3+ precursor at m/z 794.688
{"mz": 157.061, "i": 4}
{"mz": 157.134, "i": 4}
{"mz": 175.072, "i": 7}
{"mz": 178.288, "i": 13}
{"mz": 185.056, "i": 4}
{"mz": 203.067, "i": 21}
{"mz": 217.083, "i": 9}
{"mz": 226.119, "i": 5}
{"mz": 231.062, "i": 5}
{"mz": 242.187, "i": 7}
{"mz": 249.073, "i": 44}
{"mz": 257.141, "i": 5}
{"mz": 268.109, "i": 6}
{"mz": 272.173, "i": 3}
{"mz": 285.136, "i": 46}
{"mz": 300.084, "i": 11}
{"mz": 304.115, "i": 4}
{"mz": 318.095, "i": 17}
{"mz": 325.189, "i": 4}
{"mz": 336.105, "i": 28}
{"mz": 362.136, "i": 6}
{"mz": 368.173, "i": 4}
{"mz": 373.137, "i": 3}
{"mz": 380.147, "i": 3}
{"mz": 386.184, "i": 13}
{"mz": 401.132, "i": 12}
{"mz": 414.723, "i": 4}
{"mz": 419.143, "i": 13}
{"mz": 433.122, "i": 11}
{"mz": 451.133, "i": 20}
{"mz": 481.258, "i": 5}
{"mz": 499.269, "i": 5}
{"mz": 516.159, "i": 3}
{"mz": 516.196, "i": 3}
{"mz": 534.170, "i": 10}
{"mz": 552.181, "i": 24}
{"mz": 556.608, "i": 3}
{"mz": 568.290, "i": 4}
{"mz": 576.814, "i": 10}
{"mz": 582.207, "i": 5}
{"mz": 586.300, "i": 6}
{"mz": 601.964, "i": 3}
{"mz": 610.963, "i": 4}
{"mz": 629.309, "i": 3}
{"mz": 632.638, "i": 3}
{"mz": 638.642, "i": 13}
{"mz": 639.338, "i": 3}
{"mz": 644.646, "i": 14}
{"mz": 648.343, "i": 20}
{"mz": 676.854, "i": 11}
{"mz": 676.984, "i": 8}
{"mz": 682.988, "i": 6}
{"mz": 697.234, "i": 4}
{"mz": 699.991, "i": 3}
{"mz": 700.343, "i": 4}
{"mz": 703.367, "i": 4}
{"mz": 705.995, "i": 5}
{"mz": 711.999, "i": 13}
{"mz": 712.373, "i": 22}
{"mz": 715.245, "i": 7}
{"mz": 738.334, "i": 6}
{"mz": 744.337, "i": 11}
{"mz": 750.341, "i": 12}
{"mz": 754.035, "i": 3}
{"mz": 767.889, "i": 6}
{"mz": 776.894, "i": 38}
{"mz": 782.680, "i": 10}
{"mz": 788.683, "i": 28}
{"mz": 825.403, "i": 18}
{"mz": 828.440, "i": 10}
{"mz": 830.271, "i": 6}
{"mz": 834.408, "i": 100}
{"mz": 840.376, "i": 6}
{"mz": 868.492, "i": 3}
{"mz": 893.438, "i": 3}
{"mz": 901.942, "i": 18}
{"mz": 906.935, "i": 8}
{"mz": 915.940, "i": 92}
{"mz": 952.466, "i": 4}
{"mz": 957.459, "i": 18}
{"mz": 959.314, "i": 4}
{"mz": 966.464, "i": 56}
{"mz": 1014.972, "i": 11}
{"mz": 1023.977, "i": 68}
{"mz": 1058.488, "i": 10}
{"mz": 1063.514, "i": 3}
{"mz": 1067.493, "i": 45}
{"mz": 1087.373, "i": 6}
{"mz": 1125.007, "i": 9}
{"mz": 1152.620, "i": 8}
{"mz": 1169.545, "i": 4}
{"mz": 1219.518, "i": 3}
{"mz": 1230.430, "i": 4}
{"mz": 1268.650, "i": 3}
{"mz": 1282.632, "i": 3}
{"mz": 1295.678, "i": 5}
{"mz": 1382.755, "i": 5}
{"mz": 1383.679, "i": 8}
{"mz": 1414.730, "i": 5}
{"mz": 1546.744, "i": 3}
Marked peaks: 249.073 y2 | 336.105 y3 | 451.133 y4 | 552.181 y5 | 715.245 y6 | 830.271 y7 | 959.314 y8 | 1087.373 y10 | 1230.430 y11 | 285.136 b2 | 386.184 b3 | 499.269 b4 | 586.300 b5 | 700.343 b7 | 828.440 b8 | 414.723 b8++ | 1152.620 b11 | 576.814 b11++ | 1295.678 b12 | 648.343 b12++ | 676.854 b13++ | 712.373 b14++ | 776.894 b15++ | 834.408 b16++ | 915.940 b17++ | 966.464 b18++ | 1023.977 b19++ | 1067.493 b20++ | 1125.007 b21++ | 231.062 y2-H2O | 318.095 y3-H2O | 433.122 y4-H2O | 534.170 y5-H2O | 697.234 y6-H2O | 368.173 b3-H2O | 481.258 b4-H2O | 568.290 b5-H2O | 639.338 b12-H2O++ | 703.367 b14-H2O++ | 767.889 b15-H2O++ | 825.403 b16-H2O++ | 906.935 b17-H2O++ | 957.459 b18-H2O++ | 1014.972 b19-H2O++ | 1058.488 b20-H2O++ | 257.141 a2 | 788.683 parent-H2O+++ | 175.072 int. DS-CO | 185.056 int. DS-H2O | 203.067 int. DS | 217.083 int. TD | 226.119 int. PQ | 304.115 int. TDS | 325.189 int. PQV | 362.136 int. DYT-H2O | 373.137 int. GAED | 380.147 int. DYT | 419.143 int. TDSD
Best hit: FHTLSGGKPQVE[Methyl]GAEDYTDSDD (confidence 90%)
Elemental formula: C101H148N26O41
Calculated mass: 2381.0295 Da
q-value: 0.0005
Organism: Escherichia coli
Neutral mass: 2381.042 Da

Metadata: Sample origin: Escherichia coli. Whole-cell cross-linking of E. coli, RpoB pull-down, digestion, peptide size-exclusion chromatography fractionation; LC-MS/MS on Orbitrap Fusion Lumos. Sample details: fraction: peptide SEC fraction 9. Enzymatic digestion was performed using trypsin. Note that the data were acquired on Orbitrap Fusion Lumos with HCD fragmentation.